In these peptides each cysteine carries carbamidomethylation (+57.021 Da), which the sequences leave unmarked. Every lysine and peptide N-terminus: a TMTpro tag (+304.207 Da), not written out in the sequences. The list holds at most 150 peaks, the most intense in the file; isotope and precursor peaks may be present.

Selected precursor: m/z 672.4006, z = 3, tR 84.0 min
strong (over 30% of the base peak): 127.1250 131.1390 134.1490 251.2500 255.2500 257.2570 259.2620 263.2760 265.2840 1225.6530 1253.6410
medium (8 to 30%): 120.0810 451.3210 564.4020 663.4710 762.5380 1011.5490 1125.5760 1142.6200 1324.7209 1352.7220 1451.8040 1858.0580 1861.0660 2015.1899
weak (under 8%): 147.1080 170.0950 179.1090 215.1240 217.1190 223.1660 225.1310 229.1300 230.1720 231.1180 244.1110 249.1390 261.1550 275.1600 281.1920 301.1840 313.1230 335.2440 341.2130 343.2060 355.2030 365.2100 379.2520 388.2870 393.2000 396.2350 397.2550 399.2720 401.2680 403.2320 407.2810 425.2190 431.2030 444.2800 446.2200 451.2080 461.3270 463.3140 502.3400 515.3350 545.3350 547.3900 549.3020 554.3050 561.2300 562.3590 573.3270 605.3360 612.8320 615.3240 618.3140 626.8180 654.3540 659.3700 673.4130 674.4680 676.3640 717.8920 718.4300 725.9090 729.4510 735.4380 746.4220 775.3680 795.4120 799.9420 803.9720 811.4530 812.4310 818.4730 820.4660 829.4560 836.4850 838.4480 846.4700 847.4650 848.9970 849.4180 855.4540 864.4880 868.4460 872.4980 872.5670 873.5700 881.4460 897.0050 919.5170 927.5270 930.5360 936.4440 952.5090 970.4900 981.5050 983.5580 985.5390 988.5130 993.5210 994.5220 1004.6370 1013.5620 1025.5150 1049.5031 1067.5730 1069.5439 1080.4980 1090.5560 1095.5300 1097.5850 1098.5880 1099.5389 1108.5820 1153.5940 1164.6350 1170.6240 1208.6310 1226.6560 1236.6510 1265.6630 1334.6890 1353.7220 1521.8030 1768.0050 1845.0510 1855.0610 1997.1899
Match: RTNSTFNQVVLK
Probability correct: 99%
Calculated monoisotopic mass: 2014.1821 Da
Cleavages seen: 8 of 11
Neutral mass: 2014.180 Da
Labelled peaks: 451.3210 y1+ +K | 564.4020 y2+ +L | 663.4710 y3+ +V | 762.5380 y4+ +V | 1004.6370 y6+ +NQ | 562.3590 b2+ +RT | 864.4880 b5+ +NST | 1011.5490 b6+ +F | 1125.5760 b7+ +N | 1253.6410 b8+ +Q | 1352.7220 b9+ +V | 1451.8040 b10+ +V | 545.3350 b2-NH3+ | 659.3700 b3-NH3+ | 746.4220 b4-NH3+ | 846.4700 b5-H2O+ | 847.4650 b5-NH3+ | 993.5210 b6-H2O+ | 994.5220 b6-NH3+ | 1108.5820 b7-NH3+ | 554.3050 b7-H2O++ | 1236.6510 b8-NH3+ | 618.3140 b8-H2O++ | 1334.6890 b9-H2O+ | 717.8920 b10-NH3++ | 836.4850 a5+ | 983.5580 a6+ | 1225.6530 a8+ | 1324.7209 a9+ | 2015.1899 precursor+ | 120.0810 immonium F | 127.1250 reporter | 131.1390 reporter | 134.1490 reporter | 1226.6560 a8+ iso1 | 1353.7220 b9+ iso1

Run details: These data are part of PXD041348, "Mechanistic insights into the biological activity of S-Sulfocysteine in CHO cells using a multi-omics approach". The sample under study is from Cricetulus griseus. enzyme=trypsin. Instrument used: timsTOF Pro.